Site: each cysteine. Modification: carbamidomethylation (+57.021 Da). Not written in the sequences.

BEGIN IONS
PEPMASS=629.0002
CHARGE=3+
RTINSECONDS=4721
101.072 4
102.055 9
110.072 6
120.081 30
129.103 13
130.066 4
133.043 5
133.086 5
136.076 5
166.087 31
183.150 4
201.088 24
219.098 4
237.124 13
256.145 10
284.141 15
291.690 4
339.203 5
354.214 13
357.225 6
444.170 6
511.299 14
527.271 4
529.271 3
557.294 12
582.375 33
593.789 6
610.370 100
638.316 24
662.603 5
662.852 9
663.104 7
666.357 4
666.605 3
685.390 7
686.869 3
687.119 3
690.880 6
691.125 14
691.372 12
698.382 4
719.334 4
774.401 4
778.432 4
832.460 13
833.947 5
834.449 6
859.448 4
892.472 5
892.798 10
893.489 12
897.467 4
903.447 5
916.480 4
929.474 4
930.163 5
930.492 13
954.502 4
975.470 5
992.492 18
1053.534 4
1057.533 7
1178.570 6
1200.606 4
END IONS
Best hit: SRIPGVPWCFKPLQEA - very high, 99%
Modified residues: only the fixed ones; Monoisotopic mass: 1883.9716 Da; Precursor error: +3.8 ppm; Intensity explained: 61%; Bonds covered: 9 of 15; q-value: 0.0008; Protein match: Trefoil factor 3 (TFF3, Q07654); Species: Homo sapiens
Marked peaks: {"219.098": "y2", "557.294": "y5", "685.390": "y6", "832.460": "y7", "992.492": "y8", "1178.570": "y9", "638.316": "y10(2+)", "357.225": "b3", "511.299": "b5", "610.370": "b6", "354.214": "b7(2+)", "1053.534": "b9", "527.271": "b9(2+)", "1200.606": "b10", "833.947": "b14(2+)", "201.088": "y2-H2O", "975.470": "y8-NH3", "582.375": "a6", "256.145": "internal PW-CO", "284.141": "internal PW", "339.203": "internal PLQ", "444.170": "internal PWC", "719.334": "internal PWCFK", "101.072": "Q immonium", "102.055": "E immonium", "120.081": "F immonium", "133.043": "C(cam) immonium", "834.449": "b14(2+) M+1"}

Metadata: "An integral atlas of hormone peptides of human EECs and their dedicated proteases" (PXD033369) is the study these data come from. The biological material was derived from Homo sapiens. Sample conditions: genotype: wild type. Undigested sample; no protease applied. Note that the instrument was Orbitrap Exploris 480.